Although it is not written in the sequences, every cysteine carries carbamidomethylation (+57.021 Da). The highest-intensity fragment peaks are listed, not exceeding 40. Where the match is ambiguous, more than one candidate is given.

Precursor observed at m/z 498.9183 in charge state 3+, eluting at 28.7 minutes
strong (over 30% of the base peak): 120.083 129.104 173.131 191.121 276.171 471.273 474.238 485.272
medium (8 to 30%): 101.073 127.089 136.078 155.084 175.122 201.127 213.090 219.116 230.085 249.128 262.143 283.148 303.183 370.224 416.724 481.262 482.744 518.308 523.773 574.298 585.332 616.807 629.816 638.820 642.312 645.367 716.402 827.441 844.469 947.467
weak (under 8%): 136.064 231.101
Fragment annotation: 175.122 -> y1 +R, 276.171 -> y2 +T, 518.308 -> y4 +KN, 416.724 -> y7^2 +AQD, 947.467 -> y8 +N(deam), 474.238 -> y8^2, 523.773 -> y9^2 +V, 574.298 -> y10^2 +T, 638.820 -> y11^2 +E, 219.116 -> b2 +AF, 629.816 -> y11-18^2, 191.121 -> a2, 173.131 -> internal TV-28, 201.127 -> internal TV, 213.090 -> internal ET-18, 231.101 -> internal ET, 101.073 -> Q immonium, 120.083 -> F immonium
Putative IDs:
* AFETVN(deam)AQDKNTR - 98%
Modified residues: deamidation on N6; Formula: C62H99N19O24; Theoretical neutral mass: 1493.7110 Da; Bonds covered: 8 of 12; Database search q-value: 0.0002; Organism: Brochothrix thermosphacta; Stretches of unproven order: A1-F2, A7-D9, K10-N11

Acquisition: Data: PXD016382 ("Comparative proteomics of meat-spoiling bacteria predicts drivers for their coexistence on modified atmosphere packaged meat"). Experimental condition: material: bacterial cells; medium: meat simulation medium; time: exponential growth phase. The digest was prepared with trypsin. Tandem mass spectra were obtained on Q Exactive HF-X by means of HCD fragmentation.